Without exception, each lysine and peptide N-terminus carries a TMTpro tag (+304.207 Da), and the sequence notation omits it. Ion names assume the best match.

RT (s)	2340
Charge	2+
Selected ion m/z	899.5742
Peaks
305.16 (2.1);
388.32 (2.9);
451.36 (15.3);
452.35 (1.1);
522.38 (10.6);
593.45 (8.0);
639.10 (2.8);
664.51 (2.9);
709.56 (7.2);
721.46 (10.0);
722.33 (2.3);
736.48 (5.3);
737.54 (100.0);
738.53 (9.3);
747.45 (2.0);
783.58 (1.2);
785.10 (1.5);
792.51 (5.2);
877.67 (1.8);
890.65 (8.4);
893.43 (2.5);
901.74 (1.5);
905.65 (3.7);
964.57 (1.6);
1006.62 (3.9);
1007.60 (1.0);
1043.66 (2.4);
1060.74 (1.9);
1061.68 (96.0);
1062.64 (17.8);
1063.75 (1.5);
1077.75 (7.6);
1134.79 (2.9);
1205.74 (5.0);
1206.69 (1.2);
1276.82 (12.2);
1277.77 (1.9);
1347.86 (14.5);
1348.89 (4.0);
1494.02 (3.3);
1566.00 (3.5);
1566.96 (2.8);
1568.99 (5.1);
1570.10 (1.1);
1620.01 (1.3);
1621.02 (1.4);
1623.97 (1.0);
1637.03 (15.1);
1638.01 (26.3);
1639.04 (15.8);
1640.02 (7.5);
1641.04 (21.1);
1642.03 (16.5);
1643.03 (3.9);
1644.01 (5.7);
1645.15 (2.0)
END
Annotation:
m/z 451.36: y1
m/z 522.38: y2
m/z 593.45: y3
m/z 664.51: y4
m/z 721.46: y5
m/z 792.51: y6
m/z 893.43: y7
m/z 1061.68: y9
m/z 737.54: b1
m/z 905.65: b3
m/z 1006.62: b4
m/z 1077.75: b5
m/z 1134.79: b6
m/z 1205.74: b7
m/z 1276.82: b8
m/z 639.10: b8 2+
m/z 1347.86: b9
m/z 1043.66: y9-H2O
m/z 1060.74: b5-NH3
m/z 709.56: a1
m/z 877.67: a3
m/z 890.65: prec-H2O 2+
m/z 452.35: y1 13C
m/z 722.33: y5 13C
m/z 738.53: b1 13C
m/z 1007.60: b4 13C
m/z 1062.64: y9 13C
m/z 1206.69: b7 13C
m/z 1277.77: b8 13C
m/z 1348.89: b9 13C
Candidate sequences: {"KPATAGAAAK": "secure"}
Molecular formula: C62[13C]21H143N15[15N]6O21 | Mass error: +2.5 ppm | Matched intensity: 70% | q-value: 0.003 | Source protein: IP17216p (RpL23a, A1A6X4) | Residues whose order the peaks leave open: P2-A3

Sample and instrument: The biological material was derived from Drosophila melanogaster. Sample details: material: larval brain; extract: streptavidin pull-down of biotinylated proteins. Enzyme used for proteolysis: trypsin. MS2 spectra: CID, acquired on Orbitrap Fusion Lumos. Expect fragment mass errors of up to 0.5 m/z.